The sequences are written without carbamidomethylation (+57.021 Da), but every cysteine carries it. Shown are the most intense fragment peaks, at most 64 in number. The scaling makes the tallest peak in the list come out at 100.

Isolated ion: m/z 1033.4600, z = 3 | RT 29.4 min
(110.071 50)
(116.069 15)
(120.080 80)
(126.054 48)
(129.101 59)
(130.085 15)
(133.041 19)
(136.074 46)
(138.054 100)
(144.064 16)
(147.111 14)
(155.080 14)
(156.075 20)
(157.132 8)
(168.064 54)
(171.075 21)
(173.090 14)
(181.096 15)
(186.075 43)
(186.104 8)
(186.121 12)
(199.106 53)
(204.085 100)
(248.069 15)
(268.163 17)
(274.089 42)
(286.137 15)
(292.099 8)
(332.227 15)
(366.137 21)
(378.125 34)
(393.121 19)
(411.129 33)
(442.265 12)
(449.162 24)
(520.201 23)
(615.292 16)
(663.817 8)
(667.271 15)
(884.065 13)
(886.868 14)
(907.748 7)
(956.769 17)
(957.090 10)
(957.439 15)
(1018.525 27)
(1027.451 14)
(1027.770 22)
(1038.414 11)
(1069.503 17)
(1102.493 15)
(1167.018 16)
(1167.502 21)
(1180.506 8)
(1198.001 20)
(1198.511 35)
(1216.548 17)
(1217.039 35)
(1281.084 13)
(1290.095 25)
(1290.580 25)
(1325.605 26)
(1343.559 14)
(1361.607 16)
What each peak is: {"147.111": "y1 +K", "332.227": "y3 +GK", "1069.503": "y9", "663.817": "y11^2+ +KE", "1102.493": "y18^2+", "1167.018": "y19^2+ +E", "1216.548": "y20^2+ +V", "1290.095": "y21^2+ +F", "1325.605": "y22^2+ +A", "907.748": "y23^3+ +A", "956.769": "y24^3+ +F", "378.125": "b3 +DDF", "449.162": "b4 +A", "520.201": "b5 +A", "667.271": "b6 +F", "1343.559": "b11", "886.868": "b15^2+", "129.101": "y1-18", "130.085": "y1-17", "1281.084": "y21-18^2+", "1027.451": "p-18^3+", "1027.770": "p-17^3+", "120.080": "imm(F)", "133.041": "imm(C(cam))", "1217.039": "y20^2+ 13C"}
Top hit: DDFAAFVEKCCKADDKETCFAEEGKK
Reliability: strong
Mods: only the fixed ones | Formula: C131H200N34O47S3 | Calculated monoisotopic mass: 3097.3467 Da | Error: +3.7 ppm | Share of listed intensity explained: 35% | Bonds covered: 12 of 25 | Precursor neutral mass: 3097.358 Da

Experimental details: The sample was obtained from Homo sapiens. The sample: material: urine; clinical group: healthy; extract: endogenous peptide fraction (ultrafiltrate); fraction: fraction 7-9; method: LC-MS/MS, Q Exactive. Fragmentation: HCD.